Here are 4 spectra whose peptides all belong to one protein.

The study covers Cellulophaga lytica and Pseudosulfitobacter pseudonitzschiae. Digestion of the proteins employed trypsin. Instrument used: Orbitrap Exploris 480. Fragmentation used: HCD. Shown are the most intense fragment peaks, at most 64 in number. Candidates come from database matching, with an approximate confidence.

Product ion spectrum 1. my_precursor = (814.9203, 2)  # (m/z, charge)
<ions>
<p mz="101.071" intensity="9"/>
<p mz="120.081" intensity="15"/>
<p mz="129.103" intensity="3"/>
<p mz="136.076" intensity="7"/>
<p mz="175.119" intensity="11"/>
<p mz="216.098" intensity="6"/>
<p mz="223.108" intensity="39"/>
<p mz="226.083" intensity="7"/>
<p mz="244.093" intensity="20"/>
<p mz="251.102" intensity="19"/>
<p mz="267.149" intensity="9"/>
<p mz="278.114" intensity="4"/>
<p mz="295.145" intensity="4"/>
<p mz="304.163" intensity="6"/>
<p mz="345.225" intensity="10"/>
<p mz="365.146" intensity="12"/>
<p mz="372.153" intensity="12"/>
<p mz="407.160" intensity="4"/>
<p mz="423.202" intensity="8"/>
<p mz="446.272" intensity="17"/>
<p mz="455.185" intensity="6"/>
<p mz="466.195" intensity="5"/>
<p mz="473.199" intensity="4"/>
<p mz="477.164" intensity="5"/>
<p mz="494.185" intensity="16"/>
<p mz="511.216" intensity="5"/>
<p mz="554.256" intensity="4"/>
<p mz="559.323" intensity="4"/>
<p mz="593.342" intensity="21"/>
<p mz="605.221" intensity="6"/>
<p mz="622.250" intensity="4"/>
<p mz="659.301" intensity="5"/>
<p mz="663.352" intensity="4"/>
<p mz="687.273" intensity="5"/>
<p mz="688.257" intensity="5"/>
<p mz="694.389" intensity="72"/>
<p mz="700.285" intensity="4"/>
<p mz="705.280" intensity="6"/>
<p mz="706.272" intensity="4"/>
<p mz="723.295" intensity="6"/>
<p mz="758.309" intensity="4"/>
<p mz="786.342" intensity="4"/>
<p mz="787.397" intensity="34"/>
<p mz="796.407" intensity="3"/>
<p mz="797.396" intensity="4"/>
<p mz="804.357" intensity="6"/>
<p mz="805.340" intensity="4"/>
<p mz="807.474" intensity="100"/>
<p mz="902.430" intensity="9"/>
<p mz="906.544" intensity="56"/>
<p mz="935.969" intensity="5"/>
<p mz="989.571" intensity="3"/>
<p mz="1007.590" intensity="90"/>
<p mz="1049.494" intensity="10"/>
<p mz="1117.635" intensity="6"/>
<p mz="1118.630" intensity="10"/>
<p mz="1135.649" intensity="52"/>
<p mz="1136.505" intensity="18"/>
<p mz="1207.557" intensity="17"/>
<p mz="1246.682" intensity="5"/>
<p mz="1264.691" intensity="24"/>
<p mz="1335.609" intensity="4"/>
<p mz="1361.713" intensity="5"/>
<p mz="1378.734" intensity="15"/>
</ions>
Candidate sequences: {"SYNEQTVITFTGLR": "99%"}
Explained peaks: 807.474 [y7+]; 1007.590 [y9+]; 694.389 [y6+]; 906.544 [y8+]; 1135.649 [y10+]; 223.108 [a2+]; 1264.691 [y11+]; 593.342 [y5+]; 244.093 [internal-NE]; 251.102 [b2+]; 446.272 [y4+]; 494.185 [b4+]; 120.081 [imm. F]; 1378.734 [y12+]; 365.146 [b3+]; 372.153 [internal-NEQ]; 175.119 [y1+]; 345.225 [y3+]; 1118.630 [y10-NH3+]; 101.071 [imm. Q]; 226.083 [internal-NE-H2O]; 136.076 [imm. Y]; 1117.635 [y10-H2O+]; 216.098 [internal-NE-CO]; 804.357 [b7-H2O+]; 723.295 [b6+]; 605.221 [b5-NH3+]; 705.280 [b6-H2O+]; 466.195 [a4+]; 1246.682 [y11-H2O+]; 1361.713 [y12-NH3+]; 477.164 [b4-NH3+]; 407.160 [internal-YNE]; 473.199 [internal-NEQT]; 278.114 [internal-YN]; 622.250 [b5+]; 559.323 [y10-H2O++]; 706.272 [b6-NH3+]; 805.340 [b7-NH3+]; 989.571 [y9-H2O+]
Apparently also in the isolation window: FFQASFDPDELGTR [z=2] - 295.145 [b2+]; 423.202 [b3+]; 787.397 [y7+]; 1049.494 [y9+]; 1207.557 [y11+]

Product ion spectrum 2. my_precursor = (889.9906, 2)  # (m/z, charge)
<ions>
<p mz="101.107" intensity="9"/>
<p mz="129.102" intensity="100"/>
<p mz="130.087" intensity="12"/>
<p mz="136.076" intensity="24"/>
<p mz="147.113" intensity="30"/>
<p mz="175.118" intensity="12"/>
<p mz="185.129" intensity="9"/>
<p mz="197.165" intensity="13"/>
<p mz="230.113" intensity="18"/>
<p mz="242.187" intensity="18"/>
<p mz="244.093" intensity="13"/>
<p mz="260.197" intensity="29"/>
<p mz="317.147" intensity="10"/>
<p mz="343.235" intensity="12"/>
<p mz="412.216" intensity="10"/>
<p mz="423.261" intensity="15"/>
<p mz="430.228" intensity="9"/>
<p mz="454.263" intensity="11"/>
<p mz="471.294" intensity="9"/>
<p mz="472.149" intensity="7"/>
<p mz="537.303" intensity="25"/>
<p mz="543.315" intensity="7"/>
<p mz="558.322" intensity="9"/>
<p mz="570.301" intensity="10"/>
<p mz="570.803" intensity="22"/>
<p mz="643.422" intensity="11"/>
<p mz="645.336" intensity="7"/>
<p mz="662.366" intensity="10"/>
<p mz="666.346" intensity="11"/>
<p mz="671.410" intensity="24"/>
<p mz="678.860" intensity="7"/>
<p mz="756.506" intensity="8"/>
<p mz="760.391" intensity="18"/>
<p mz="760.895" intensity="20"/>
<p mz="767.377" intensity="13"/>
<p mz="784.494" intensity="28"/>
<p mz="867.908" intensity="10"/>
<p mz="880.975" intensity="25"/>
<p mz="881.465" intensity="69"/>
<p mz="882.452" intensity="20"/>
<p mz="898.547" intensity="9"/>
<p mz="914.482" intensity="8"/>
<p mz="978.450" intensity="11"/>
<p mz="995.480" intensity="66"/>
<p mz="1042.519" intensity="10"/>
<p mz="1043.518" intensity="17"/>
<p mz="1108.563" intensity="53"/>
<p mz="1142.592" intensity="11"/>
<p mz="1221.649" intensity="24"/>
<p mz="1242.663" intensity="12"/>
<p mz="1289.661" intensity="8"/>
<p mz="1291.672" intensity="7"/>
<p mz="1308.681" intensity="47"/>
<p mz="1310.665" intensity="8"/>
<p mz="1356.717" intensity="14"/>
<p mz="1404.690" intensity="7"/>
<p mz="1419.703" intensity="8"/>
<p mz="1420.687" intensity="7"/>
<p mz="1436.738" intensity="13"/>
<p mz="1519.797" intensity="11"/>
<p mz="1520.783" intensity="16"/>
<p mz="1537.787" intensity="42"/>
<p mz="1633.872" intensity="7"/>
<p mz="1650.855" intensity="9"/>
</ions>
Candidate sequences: {"KITQSLINNTENYLK": "99%"}
Explained peaks: 129.102 [y1-H2O+]; 995.480 [y8+]; 1108.563 [y9+]; 1308.681 [y11+]; 1537.787 [y13+]; 147.113 [y1+]; 260.197 [y2+]; 784.494 [b7+]; 537.303 [y4+]; 880.975 [precursor-H2O++]; 671.410 [b6+]; 1221.649 [y10+]; 136.076 [imm. Y]; 760.895 [b13++ isotope]; 242.187 [b2+]; 230.113 [internal-TQ]; 760.391 [b13++]; 423.261 [y3+]; 1356.717 [b12+]; 1436.738 [y12+]; 244.093 [internal-EN]; 343.235 [b3+]; 1242.663 [b11+]; 130.087 [y1-NH3+]; 666.346 [y5+]; 454.263 [b4-NH3+]; 978.450 [y8-NH3+]; 317.147 [internal-TQS]; 101.107 [a1+]; 471.294 [b4+]; 430.228 [internal-ITQS]; 558.322 [b5+]; 1419.703 [y12-NH3+]; 678.860 [b12++]

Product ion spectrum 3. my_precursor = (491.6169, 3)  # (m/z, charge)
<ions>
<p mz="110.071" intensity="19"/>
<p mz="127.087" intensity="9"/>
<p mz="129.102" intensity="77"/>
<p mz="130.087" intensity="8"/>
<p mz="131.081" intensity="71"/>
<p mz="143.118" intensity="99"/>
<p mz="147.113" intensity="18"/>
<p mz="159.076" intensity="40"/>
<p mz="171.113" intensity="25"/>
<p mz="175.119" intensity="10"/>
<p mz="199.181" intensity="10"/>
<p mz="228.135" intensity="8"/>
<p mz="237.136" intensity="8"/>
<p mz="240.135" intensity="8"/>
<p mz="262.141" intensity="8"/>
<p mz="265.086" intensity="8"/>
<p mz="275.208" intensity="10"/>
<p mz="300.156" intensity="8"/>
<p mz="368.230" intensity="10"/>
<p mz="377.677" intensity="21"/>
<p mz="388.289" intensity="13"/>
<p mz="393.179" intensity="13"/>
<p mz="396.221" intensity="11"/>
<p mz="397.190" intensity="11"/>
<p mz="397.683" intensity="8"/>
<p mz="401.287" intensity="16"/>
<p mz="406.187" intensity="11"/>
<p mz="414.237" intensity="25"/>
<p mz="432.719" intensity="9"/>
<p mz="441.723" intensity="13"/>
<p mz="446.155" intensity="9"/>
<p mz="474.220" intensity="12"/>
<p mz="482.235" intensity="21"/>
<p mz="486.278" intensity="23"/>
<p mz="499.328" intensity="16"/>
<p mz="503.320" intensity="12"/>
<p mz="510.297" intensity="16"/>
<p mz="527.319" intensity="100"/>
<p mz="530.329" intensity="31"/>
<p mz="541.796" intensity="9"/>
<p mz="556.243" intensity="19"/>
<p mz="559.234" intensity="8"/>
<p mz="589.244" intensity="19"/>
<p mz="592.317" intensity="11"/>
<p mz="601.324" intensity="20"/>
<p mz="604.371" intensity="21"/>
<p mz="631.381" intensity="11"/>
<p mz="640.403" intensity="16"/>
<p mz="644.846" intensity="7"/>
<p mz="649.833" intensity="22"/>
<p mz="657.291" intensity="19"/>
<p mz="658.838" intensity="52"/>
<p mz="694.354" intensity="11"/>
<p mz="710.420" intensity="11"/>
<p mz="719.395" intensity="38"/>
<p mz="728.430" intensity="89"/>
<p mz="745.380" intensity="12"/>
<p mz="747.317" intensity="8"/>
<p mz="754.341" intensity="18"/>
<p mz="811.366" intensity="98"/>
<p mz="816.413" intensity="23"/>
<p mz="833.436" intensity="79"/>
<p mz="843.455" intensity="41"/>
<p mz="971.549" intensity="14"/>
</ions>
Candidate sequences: {"KVADIINDTDLKK": "99%"}
Explained peaks: 527.319 [b5+]; 833.436 [y7+]; 129.102 [y1-H2O+]; 719.395 [y6+]; 414.237 [b4+]; 816.413 [y7-NH3+]; 604.371 [y5+]; 147.113 [y1+]; 510.297 [b5-NH3+]; 499.328 [a5+]; 640.403 [b6+]; 388.289 [y3+]; 503.320 [y4+]; 396.221 [b4-H2O+]; 275.208 [y2+]; 446.155 [internal-NDTD]; 130.087 [y1-NH3+]; 300.156 [internal-ADI]
Apparently also in the isolation window: SADTEKDPTEILR [z=3] - 159.076 [b2+]; 175.119 [y1+]; 401.287 [y3+]; 530.329 [y4+]; 631.381 [y5+]; 728.430 [y6+]; 747.317 [b7+]; 843.455 [y7+]; 971.549 [y8+]

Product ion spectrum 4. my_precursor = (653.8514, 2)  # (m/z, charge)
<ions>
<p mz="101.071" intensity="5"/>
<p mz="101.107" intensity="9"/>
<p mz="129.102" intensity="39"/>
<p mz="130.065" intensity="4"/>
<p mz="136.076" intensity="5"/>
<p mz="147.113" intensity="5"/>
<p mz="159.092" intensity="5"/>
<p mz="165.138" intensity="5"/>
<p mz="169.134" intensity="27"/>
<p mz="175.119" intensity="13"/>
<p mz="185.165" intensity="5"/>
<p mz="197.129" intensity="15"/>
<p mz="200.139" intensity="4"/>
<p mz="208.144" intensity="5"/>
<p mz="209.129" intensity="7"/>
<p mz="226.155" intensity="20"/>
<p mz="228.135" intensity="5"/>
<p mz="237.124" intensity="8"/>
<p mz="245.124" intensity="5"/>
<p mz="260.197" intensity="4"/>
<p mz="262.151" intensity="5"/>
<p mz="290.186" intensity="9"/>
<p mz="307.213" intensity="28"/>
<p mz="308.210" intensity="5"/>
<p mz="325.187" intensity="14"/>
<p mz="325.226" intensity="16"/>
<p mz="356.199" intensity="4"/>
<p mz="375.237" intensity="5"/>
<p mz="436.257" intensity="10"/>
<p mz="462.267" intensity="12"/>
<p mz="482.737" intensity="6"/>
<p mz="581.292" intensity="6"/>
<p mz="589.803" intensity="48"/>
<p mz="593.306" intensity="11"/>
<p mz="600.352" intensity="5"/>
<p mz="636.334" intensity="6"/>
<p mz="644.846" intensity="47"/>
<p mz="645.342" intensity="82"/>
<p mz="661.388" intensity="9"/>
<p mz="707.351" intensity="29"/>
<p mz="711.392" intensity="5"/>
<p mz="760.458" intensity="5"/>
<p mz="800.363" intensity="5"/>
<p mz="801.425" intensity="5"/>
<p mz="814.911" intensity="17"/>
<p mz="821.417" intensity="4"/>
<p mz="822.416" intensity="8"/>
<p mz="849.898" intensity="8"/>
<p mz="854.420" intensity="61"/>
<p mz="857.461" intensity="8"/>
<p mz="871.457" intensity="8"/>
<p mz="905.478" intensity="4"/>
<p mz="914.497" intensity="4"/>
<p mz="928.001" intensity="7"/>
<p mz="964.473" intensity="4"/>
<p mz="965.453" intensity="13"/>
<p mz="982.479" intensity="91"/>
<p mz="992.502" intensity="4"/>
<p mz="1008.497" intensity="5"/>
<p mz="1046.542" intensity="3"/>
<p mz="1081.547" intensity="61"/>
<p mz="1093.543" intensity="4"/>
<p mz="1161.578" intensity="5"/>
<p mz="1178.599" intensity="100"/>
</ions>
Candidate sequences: {"KPVQFNMSLSR": "99%"}
Explained peaks: 1178.599 [y10+]; 982.479 [y8+]; 645.342 [precursor-NH3++]; 1081.547 [y9+]; 854.420 [y7+]; 589.803 [y10++]; 644.846 [precursor-H2O++]; 707.351 [y6+]; 307.213 [b3-H2O+]; 169.134 [internal-PV-CO]; 226.155 [b2+]; 325.226 [b3+]; 197.129 [internal-PV]; 325.187 [internal-PVQ]; 965.453 [y8-NH3+]; 175.119 [y1+]; 462.267 [y4+]; 593.306 [y5+]; 436.257 [b4-NH3+]; 101.107 [a1+]; 209.129 [b2-NH3+]; 581.292 [y10-NH3++]; 482.737 [y8-H2O++]; 101.071 [imm. Q]; 262.151 [y2+]; 228.135 [internal-VQ]; 375.237 [y3+]; 1161.578 [y10-NH3+]; 208.144 [b2-H2O+]; 245.124 [y2-NH3+]; 600.352 [b5+]; 964.473 [y8-H2O+]; 200.139 [internal-VQ-CO]

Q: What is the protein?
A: Outer membrane protein assembly complex, YaeT protein (Celly_1946, F0RD67, Cellulophaga lytica).

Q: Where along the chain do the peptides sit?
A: SYNEQTVITFTGLR (58-71), KVADIINDTDLKK (135-147), KITQSLINNTENYLK (150-164), KPVQFNMSLSR (532-542).

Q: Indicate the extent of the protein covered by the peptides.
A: They cover 6% of the protein, 53 of its 873 residues.